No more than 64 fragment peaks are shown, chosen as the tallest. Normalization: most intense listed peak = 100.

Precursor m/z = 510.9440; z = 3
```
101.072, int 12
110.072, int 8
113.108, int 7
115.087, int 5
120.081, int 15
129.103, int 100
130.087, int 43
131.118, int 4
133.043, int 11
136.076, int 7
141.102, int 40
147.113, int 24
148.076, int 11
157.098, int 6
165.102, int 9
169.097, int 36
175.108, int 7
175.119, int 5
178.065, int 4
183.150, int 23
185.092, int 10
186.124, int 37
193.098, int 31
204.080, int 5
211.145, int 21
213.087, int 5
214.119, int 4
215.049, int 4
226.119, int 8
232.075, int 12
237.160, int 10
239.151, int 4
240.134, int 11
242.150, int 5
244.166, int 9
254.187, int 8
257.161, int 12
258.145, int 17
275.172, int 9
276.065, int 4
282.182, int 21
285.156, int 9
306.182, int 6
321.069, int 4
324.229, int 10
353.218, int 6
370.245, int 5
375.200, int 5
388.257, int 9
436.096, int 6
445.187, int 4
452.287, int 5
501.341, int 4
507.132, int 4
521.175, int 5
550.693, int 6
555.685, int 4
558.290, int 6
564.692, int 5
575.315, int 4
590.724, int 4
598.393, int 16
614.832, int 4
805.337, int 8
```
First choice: (+57.02)-LKAC(+57.02)C(+57.02)DKPLLQK (confidence 0.60); alternatively LK(+57.02)AC(+57.02)C(+57.02)DKPLLQK (confidence 0.10); alternatively something else (confidence 0.30)
Too few site-determining ions to place the modification firmly.
Observed mass: 1529.810 Da
Peak identities, taking the likeliest candidate:
- imm. Q, 101.072
- y(1)-H2O, 129.103
- y(1)-NH3, 130.087
- imm. C(cam), 133.043
- b(2)-H2O++, 141.102
- y(1), 147.113
- y(2)-H2O, 257.161
- y(2)-NH3, 258.145
- y(2), 275.172
- b(2)-NH3, 282.182
- internal PLL, 324.229
- b(3)-NH3, 353.218
- b(3), 370.245
- y(3), 388.257
- internal C(+57.02)C(+57.02)D, 436.096
- internal PLLQ, 452.287
- y(4), 501.341
- internal AC(+57.02)C(+57.02)D, 507.132
- y(5), 598.393
- b(6), 805.337

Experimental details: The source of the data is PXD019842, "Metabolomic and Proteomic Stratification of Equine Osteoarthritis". The sample was prepared from Equus caballus. Sample details: material: synovial fluid; extract: native (no depletion). The digesting enzyme was trypsin. Data acquired on Q Exactive.